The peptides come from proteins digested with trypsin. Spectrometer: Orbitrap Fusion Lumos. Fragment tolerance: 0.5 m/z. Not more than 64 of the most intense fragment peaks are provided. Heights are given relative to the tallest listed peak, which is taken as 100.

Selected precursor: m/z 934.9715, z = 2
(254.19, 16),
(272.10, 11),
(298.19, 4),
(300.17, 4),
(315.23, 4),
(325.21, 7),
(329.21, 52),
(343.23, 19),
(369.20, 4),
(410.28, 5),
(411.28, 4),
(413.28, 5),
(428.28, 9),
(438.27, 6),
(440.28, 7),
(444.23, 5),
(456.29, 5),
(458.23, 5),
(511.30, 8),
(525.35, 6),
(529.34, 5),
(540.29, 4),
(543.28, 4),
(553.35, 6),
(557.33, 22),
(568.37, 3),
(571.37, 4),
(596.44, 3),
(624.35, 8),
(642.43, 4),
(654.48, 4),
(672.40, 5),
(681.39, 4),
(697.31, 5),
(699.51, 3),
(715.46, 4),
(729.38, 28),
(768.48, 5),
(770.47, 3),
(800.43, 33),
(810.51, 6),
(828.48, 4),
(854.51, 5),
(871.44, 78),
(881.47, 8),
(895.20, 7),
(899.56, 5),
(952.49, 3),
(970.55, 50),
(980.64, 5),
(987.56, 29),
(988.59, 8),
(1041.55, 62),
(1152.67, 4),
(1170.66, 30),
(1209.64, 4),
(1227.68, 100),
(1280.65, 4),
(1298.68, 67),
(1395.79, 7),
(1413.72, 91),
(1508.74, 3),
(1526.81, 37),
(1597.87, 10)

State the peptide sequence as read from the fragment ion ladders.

The neutral mass calculated from the precursor m/z 934.9715 and charge 2+ is 1867.928 Da.

From a start of water plus a proton (19.018), the y ions read from the C-terminal end:
y 329.21: +310.19 = possibly F + Y, or M(+15.99) + Y (order not shown)
y 444.23: +115.02 = D
y 557.33: +113.10 = L/I
y 672.40: +115.07 = D
y 729.38: +56.98 = G
y 800.43: +71.05 = A
y 871.44: +71.01 = A
y 970.55: +99.11 = V
y 1041.55: +71.00 = A
y 1170.66: +129.11 = E
y 1227.68: +57.02 = G
y 1298.68: +71.00 = A
y 1413.72: +115.04 = D
y 1526.81: +113.09 = L/I
y 1597.87: +71.06 = A
Going from the last y ion to the whole peptide (MH+): 271.07 = possibly D + R (order not shown)

The b-ion series, read from the N-terminus, with a start of 1.007 (one proton):
b 343.23: +342.22 = possibly R + W (order not shown)
b 456.29: +113.06 = L/I
b 571.37: +115.08 = D
b 642.43: +71.06 = A
b 699.51: +57.08 = G
b 828.48: +128.97 = E
b 899.56: +71.08 = A

Together the steps give (271.07 Da)ALDAGEAVAAGDLD(310.19 Da), with each open stretch written as its mass. L = Leu or Ile.

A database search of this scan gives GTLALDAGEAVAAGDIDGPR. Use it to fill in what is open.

271.07 Da is GTL, whose residues add up to 271.153.
310.19 Da is GPR, whose residues add up to 310.175.
Calculated mass 1867.928 Da; observed 1867.928 Da.

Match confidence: 0.99
Peak identities: y13+ at 1227.68 | y15+ at 1413.72 | y9+ at 871.44 | y14+ at 1298.68 | y11+ at 1041.55 | y3+ at 329.21 | y10+ at 970.55 | y16+ at 1526.81 | y8+ at 800.43 | y12+ at 1170.66 | y7+ at 729.38 | y5+ at 557.33 | b4+ at 343.23 | b3-H2O+ or y2-H2O+ at 254.19 | b3+ or y2+ at 272.10 | y17+ at 1597.87 | a5+ at 428.28 | b7-H2O+ at 624.35 | b10-H2O+ at 881.47 | y15-H2O+ at 1395.79 | b4-H2O+ at 325.21 | b5-H2O+ at 438.27 | b6-H2O+ at 553.35 | b9-H2O+ at 810.51 | b10+ at 899.56 | y9-NH3+ at 854.51 | y4+ at 444.23 | b11-H2O+ at 980.64 | y6+ at 672.40 | b5+ at 456.29 | b9+ at 828.48 | a4+ at 315.23 | y14-H2O+ at 1280.65 | b8-H2O+ at 681.39 | b7+ at 642.43 | y12-H2O+ at 1152.67 | y13-H2O+ at 1209.64 | b6+ at 571.37 | a6+ at 543.28 | y5-NH3+ at 540.29 | y10-H2O+ at 952.49 | b8+ at 699.51 | y16-H2O+ at 1508.74